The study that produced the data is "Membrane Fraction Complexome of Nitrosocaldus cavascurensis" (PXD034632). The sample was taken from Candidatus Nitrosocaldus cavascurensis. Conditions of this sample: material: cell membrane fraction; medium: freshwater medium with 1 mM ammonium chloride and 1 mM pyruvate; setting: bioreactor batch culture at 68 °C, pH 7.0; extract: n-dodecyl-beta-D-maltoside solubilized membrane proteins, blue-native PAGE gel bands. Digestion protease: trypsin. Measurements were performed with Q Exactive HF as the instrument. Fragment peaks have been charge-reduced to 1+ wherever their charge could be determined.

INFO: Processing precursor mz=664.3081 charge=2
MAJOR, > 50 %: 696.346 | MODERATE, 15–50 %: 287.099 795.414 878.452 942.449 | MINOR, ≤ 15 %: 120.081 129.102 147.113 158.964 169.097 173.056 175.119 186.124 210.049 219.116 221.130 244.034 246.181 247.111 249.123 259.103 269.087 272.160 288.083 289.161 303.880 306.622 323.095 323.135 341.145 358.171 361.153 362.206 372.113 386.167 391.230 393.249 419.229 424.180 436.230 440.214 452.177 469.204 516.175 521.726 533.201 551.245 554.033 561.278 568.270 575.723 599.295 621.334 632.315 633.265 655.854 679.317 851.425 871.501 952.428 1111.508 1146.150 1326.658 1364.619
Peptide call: GDNVM(+15.99)VPYFGGR (secure, 99%)
Mods: oxidation on M5 | Molecular formula: C58H86N16O18S | Error: -0.8 ppm | Intensity explained: 68% | Bonds covered: 9 of 11 | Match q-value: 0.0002 | Neutral mass: 1326.602 Da | Order not fixed by the main ion series: G1-D2
Interpreted peaks:
175.119 y1
289.161 y3
436.230 y4
599.295 y5
696.346 y6
795.414 y7
942.449 y8
173.056 b2
287.099 b3
386.167 b4
533.201 b5
679.317 y6-NH3
878.452 y8-CH4SO
269.087 b3-H2O
469.204 b5-CH4SO
516.175 b5-NH3
568.270 b6-CH4SO
259.103 a3
358.171 a4
219.116 VM(+15.99)-CO internal
247.111 VM(+15.99) internal
361.153 NVM(+15.99) internal
120.081 imm(F)